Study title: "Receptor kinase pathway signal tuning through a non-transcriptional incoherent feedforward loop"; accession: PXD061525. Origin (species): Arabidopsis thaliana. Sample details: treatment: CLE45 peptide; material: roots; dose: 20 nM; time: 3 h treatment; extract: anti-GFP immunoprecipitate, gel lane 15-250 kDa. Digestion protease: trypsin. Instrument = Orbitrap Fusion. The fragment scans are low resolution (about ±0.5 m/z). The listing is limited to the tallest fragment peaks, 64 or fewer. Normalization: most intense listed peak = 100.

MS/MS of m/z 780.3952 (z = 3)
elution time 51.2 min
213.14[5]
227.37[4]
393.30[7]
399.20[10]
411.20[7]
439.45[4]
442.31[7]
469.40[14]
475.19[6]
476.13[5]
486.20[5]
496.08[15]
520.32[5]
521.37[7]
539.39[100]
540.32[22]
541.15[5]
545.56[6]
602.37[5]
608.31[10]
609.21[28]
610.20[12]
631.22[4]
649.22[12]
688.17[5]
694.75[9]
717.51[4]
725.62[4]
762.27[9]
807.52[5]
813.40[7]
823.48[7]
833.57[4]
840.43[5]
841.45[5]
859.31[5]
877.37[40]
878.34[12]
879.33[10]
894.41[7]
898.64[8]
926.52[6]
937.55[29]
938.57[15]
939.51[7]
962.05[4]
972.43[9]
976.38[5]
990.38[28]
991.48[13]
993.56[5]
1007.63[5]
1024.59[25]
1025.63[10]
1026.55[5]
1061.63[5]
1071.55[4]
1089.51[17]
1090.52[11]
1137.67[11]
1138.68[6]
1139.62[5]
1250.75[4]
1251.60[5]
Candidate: M(+15.99)ADDAELDLVILSPDADPPVVK (prob. 0.99)
Modified residues: oxidation on M1; Molecular formula: C102H167N23O37S; Precursor error: +1.0 ppm; Matched intensity: 64%; Backbone bonds with an ion: 12 of 21; Order taken from the database: M1-A5, D15-D17, P19-K22
Assigned peaks: [(442.31, "y4"), (469.40, "y9^2"), (520.32, "b5"), (521.37, "y5-H2O"), (539.39, "y5"), (540.32, "y5+i"), (631.22, "b6-H2O"), (649.22, "b6"), (762.27, "b7"), (823.48, "y8-NH3"), (840.43, "y8"), (859.31, "b8-H2O"), (877.37, "b8"), (878.34, "b8+i"), (937.55, "y9"), (938.57, "y9+i"), (972.43, "b9-H2O"), (990.38, "b9"), (991.48, "b9+i"), (1007.63, "y10-NH3"), (1024.59, "y10"), (1025.63, "y10+i"), (1071.55, "b10-H2O"), (1089.51, "b10"), (1090.52, "b10+i"), (1137.67, "y11"), (1138.68, "y11+i"), (1250.75, "y12")]